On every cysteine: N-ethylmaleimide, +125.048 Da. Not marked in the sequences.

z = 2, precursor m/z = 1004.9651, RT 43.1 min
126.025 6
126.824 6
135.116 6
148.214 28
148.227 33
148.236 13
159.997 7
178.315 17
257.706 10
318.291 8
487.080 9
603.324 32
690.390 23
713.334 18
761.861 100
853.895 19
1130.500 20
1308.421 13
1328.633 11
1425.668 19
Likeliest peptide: SQSPSPPPTPDAEDPYAPR
Reliability: 0.90
Modified residues: none
Precursor mass error: -0.9 ppm
Measured neutral mass: 2007.916 Da
Peaks accounted for: y5 = 603.32; y13 2+ = 713.33; y14 2+ = 761.86; y16 2+ = 853.90; y10 = 1130.50; y12 = 1328.63; y13 = 1425.67

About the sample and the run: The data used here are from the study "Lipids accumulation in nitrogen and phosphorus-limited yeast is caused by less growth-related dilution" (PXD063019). Species in the dataset: Yarrowia lipolytica and Rhodotorula toruloides. Experimental condition: strain: IFO0880; material: cells; method: label-free data-dependent acquisition, Orbitrap Fusion Lumos. Proteins were digested with trypsin. The peptide ions were fragmented by HCD.